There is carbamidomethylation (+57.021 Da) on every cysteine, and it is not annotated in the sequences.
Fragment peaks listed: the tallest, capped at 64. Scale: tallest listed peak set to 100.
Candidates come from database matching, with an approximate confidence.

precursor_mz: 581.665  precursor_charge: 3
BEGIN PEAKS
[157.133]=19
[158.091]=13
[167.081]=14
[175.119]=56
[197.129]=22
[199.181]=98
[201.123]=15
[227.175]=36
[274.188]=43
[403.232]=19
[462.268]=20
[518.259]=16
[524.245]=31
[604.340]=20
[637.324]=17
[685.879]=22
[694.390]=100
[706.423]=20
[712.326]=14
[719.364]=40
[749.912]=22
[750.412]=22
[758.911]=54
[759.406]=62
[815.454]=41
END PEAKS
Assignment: LLEPLRDLFKDEVR (confidence 0.99)
Mods: none
Monoisotopic mass: 1741.9727 Da
Protein match: GMP synthase [glutamine-hydrolyzing] (guaA, Q1LND0)
Protein's organism: Cupriavidus metallidurans
Measured neutral mass: 1741.973 Da
Assigned peaks:
y1-NH3: 158.091
y1: 175.119
a2: 199.181
b2: 227.175
y2: 274.188
y3: 403.232
y4: 518.259
y11-NH3^2: 685.879
y11^2: 694.390
y12-H2O^2: 749.912
y12-H2O^2 isotope: 750.412
y12^2: 758.911
y12^2 isotope: 759.406
y13^2: 815.454

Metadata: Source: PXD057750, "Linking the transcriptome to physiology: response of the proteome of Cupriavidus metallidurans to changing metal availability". Species of origin: Cupriavidus metallidurans CH34. Experimental condition: medium: Tris-buffered mineral salt medium with sodium gluconate. Enzyme used for proteolysis: trypsin. Instrument = Orbitrap Exploris 480; fragmentation = HCD.